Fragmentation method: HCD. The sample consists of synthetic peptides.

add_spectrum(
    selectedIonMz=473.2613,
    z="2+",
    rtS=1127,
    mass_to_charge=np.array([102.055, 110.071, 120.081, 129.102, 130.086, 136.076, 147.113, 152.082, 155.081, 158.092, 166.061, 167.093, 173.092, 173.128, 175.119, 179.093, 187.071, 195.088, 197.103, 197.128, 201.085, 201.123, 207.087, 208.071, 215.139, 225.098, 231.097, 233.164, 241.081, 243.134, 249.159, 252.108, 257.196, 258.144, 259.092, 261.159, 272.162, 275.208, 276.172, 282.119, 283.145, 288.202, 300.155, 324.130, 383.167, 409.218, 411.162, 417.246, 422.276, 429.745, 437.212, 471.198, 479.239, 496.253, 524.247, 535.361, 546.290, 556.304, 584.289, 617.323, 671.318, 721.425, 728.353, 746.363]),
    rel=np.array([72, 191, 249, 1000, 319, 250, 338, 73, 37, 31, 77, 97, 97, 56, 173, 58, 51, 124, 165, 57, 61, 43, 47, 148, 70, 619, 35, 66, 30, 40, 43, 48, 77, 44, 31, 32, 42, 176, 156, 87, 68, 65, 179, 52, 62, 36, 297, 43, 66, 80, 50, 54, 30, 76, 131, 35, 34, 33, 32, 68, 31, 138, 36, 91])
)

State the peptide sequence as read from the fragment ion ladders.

Neutral precursor mass: 944.508 Da, from m/z 473.2613 at charge 2+.

Here is the y series, read from the C-terminus and starting from water plus a proton (19.018):
y1 147.113: +128.095 = K
y2 275.208: +128.095 = K
y3 422.276: +147.068 = F
y4 535.361: +113.085 = L/I
y(n) 721.425: +186.064 = a gap that may be W, or A + D, or E + G (this step gives no order)
Difference between MH+ and the last y ion: 224.09 = a gap that may be H + S (this step gives no order)

The b series is read from the N-terminus and starts from a proton (1.007):
b2 225.098: +224.091 = a gap that may be H + S (this step gives no order)
b3 282.119: +57.021 = G
b4 411.162: +129.043 = E
b5 524.247: +113.085 = L/I
b6 671.318: +147.071 = F
MH+ less water exceeds the last b ion by 256.19, corresponding to perhaps K + K

The steps fix [224.091 Da]GELFKK, where a mass stands for residues that they leave open. Mass does not tell L from I, so L stands for either.

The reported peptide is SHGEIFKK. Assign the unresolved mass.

224.091: SH, 224.091 by calculation
Whole peptide: calculated 944.508 Da, measured 944.508.

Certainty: 99%
Fragment matches:
* 147.113 = y1
* 275.208 = y2
* 422.276 = y3
* 535.361 = y4
* 721.425 = y6
* 429.745 = y7(2+)
* 225.098 = b2
* 282.119 = b3
* 411.162 = b4
* 524.247 = b5
* 671.318 = b6
* 129.102 = y1-18
* 130.086 = y1-17
* 257.196 = y2-18
* 207.087 = b2-18
* 197.103 = a2
* 383.167 = a4
* 496.253 = a5
* 167.093 = int HG-28
* 187.071 = int GE
* 195.088 = int HG
* 215.139 = int EI-28
* 233.164 = int IF-28
* 243.134 = int EI
* 261.159 = int IF
* 276.172 = int FK
* 300.155 = int GEI
* 324.130 = int HGE
* 437.212 = int HGEI
* 102.055 = imm E
* 110.071 = imm H
* 120.081 = imm F